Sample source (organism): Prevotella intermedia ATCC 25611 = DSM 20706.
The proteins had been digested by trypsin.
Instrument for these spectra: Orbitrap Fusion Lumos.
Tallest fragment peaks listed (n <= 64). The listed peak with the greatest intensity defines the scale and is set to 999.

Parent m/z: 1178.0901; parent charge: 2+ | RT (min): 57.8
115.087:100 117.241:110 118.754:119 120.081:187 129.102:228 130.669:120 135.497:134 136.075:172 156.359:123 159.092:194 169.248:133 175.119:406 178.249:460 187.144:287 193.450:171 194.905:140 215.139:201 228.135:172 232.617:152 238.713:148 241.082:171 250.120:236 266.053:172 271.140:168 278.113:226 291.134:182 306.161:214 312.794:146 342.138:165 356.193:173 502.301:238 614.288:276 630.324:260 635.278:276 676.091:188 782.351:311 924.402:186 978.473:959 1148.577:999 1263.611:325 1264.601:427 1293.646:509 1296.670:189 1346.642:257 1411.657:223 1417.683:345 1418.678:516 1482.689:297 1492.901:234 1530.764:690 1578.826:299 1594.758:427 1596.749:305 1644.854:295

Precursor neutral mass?
2354.166 Da, which is the difference m/z − 1.00728 multiplied by 2.

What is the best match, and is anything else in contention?
#1 TLGVNYILAM[Oxidation]N[Deamidated]GLPVFAEEMR (prob. 0.99)

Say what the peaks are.
  175.119 y1 +R
  306.161 y2 +M
  635.278 y5 +AEE
  782.351 y6 +F
  978.473 y8 +PV
  1148.577 y10 +GL
  1263.611 y11 +N[Deamidated]
  1594.758 y14 +LAM[Oxidation]
  215.139 b2 +TL
  1346.642 y12-CH4SO
  1417.683 y13-CH4SO
  1530.764 y14-CH4SO
  630.324 b6-H2O
  187.144 a2
  271.140 internal-GVN
  120.081 F immonium
  136.075 Y immonium
  1418.678 y13-CH4SO 13C

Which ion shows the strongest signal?
m/z 1148.577 is labelled y10, which refers to the last 10 residues (GLPVFAEEMR), charge 1+.

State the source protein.
DNA mismatch repair protein MutS (CTM58_05170, A0A2M8TUD4), residues 446 to 466; it is shared, with other genes numbering 10.

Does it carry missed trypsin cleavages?
Missed sites: 0.

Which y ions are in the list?
y1, y2, y5, y6, y8, y10, y11 and y14.